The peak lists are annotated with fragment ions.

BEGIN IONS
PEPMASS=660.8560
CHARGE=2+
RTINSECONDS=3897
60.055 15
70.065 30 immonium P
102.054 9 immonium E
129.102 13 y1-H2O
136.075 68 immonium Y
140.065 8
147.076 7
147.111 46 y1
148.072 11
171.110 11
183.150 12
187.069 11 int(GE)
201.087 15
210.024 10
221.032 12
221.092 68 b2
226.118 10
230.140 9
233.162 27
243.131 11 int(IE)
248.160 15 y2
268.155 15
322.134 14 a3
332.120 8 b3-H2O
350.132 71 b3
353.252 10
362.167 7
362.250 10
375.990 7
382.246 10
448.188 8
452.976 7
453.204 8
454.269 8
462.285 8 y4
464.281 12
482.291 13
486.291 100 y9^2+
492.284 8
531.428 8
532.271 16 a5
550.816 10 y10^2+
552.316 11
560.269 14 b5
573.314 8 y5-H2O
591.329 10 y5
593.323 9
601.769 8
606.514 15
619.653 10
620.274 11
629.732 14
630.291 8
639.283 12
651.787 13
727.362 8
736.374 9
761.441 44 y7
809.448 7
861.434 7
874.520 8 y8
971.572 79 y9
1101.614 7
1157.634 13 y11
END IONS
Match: YGEPIGIETLTK
ID confidence: high, 99%
PTMs: none | Calculated mass: 1319.6973 Da | Error: +0.1 ppm | Share of listed intensity explained: 61% | Bonds covered: 9 of 11 | Source protein: Proteasome subunit alpha (psmA, I3R3K5) | Protein's organism: Haloferax mediterranei | Measured neutral mass: 1319.697 Da | Order not shown by the fragments: G6-I7, T9-L10

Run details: This sample is of Haloferax mediterranei ATCC 33500 origin. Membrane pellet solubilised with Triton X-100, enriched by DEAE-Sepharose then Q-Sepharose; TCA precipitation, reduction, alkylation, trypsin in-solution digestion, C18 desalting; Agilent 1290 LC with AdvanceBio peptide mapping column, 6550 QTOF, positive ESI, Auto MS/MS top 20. Conditions of this sample: strain: R-4 (ATCC 33500); material: membrane fraction (detergent micelles); genotype: wild type; treatment: anaerobic with 50 mM nitrate (denitrifying); time: 6 days anaerobic incubation; medium: 20% salt water with 0.5% yeast extract; extract: Triton X-100 solubilised membrane proteins; method: reversed-phase peptide LC, positive ESI QTOF, Auto MS/MS. Proteins were proteolysed with trypsin. Precursors were fragmented using CID.